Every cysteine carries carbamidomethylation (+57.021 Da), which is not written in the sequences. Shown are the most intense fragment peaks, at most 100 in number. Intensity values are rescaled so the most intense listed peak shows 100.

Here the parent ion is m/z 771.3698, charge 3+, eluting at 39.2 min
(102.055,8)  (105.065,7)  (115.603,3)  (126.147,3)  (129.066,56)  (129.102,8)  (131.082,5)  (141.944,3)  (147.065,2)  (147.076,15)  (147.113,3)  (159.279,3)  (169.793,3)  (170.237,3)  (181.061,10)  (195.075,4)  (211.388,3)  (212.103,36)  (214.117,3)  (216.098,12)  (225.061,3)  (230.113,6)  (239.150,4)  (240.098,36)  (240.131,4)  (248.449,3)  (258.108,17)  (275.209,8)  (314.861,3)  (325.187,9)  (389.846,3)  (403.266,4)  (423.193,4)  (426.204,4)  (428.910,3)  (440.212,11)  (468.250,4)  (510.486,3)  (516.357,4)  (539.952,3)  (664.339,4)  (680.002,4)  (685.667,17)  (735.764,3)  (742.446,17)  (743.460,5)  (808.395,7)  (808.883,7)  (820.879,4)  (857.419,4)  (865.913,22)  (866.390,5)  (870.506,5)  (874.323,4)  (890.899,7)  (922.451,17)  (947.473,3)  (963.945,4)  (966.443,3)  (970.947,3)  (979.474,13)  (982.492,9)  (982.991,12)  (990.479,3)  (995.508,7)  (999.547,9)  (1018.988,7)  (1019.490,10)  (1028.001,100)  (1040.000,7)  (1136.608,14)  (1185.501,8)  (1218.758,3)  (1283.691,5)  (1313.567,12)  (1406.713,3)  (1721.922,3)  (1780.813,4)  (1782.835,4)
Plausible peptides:
- [Acetyl]-SQPNLDTCAFHEQPELQKK | high, 99%
Calculated mass: 2311.0903 Da
Mass error: -1.2 ppm
Share of listed intensity explained: 57%
Cleavages seen: 13 of 18
Measured neutral mass: 2311.088 Da
Order not shown by the fragments: S1-Q2, T7-F10, P14-E15
Peak assignments: {"102.06": "a1", "129.10": "y1-H2O", "147.11": "y1", "212.10": "int. PN", "230.11": "a2", "240.10": "b2-H2O", "258.11": "b2", "275.21": "y2", "325.19": "int. PNL", "403.27": "y3", "440.21": "int. PNLD", "516.36": "y4", "685.67": "y17+++", "742.45": "y6", "808.40": "y13++", "865.91": "y14++", "870.51": "y7", "922.45": "y15++", "979.47": "y16++", "999.55": "y8", "1018.99": "y17-H2O++", "1019.49": "y17-NH3++", "1028.00": "y17++", "1136.61": "y9", "1313.57": "b11"}

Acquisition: Sampled organism(s): Homo sapiens. Protein digestion was performed with trypsin. Which fragmentation method? HCD.